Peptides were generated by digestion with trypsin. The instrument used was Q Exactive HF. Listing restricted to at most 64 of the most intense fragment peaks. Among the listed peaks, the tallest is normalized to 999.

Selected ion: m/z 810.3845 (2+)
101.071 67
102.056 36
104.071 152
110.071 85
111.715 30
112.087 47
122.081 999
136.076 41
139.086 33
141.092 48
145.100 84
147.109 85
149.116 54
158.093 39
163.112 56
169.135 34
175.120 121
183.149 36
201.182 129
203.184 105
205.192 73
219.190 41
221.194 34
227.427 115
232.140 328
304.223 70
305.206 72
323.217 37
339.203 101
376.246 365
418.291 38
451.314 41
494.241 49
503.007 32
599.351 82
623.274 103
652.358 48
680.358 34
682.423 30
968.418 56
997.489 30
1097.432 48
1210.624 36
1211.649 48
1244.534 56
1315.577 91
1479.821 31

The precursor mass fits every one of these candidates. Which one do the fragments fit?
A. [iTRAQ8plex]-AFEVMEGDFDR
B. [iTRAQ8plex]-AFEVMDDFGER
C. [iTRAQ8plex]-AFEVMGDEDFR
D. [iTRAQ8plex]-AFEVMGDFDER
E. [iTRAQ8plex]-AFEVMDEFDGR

(E)
For the b and y ions, the match counts are 5 for A, 7 for B, 5 for C, 5 for D and 9 for E.

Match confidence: almost certain
Explained peaks:
ion	m/z
b1+	376.246
y2+	232.140
y1+	175.120
y5+	623.274
y8+	968.418
y10+	1244.534
y4+	494.241
b3+	652.358
imm(R-NH3)	112.087
y1-NH3+	158.093
imm(E)	102.056
b6+	997.489